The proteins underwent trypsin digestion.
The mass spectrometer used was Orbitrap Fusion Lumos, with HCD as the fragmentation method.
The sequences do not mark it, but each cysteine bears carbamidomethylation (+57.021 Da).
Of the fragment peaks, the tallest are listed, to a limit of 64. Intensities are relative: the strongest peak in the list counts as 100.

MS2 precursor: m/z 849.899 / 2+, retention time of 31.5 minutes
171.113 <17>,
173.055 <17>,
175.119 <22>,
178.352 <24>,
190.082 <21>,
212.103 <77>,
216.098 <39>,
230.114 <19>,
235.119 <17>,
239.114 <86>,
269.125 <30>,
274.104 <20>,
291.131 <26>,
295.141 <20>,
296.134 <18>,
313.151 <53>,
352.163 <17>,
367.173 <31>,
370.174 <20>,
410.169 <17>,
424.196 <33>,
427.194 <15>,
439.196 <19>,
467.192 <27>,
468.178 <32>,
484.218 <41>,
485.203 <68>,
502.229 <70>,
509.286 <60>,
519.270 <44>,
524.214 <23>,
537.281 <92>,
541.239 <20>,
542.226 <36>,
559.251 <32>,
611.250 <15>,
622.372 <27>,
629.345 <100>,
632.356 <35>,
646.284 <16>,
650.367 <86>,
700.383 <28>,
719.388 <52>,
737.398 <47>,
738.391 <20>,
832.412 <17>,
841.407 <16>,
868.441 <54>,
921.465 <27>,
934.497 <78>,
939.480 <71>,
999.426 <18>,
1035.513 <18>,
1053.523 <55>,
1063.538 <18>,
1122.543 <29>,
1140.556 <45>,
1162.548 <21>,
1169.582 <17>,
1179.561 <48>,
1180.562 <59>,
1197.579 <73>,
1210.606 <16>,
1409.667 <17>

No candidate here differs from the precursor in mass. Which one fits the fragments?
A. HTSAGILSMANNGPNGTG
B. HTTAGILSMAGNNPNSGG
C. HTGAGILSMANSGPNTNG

The answer is C.

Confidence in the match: confident
Peaks accounted for: int. GI (171.113); y2-NH3 (173.055); y2 (190.082); int. PN (212.103); int. NT (216.098); int. TGA (230.114); b2 (239.114); int. GPN (269.125); y3-NH3 (274.104); y3 (291.131); int. PNT-H2O (295.141); b3 (296.134); int. PNT (313.151); b4 (367.173); int. GPNT (370.174); b5 (424.196); int. PNTN (427.194); y5-H2O (484.218); y5-NH3 (485.203); y5 (502.229); a6 (509.286); b6-H2O (519.270); b6 (537.281); y6-H2O (541.239); y6-NH3 (542.226); y6 (559.251); a7 (622.372); b7-H2O (632.356); y7 (646.284); b7 (650.367); b8-H2O (719.388); b8 (737.398); b9 (868.441); b10-H2O (921.465); b10 (939.480); b11-H2O (1035.513); b11 (1053.523); b12-H2O (1122.543); b12 (1140.556); a13 (1169.582); b13-H2O (1179.561); b13-NH3 (1180.562); b13 (1197.579)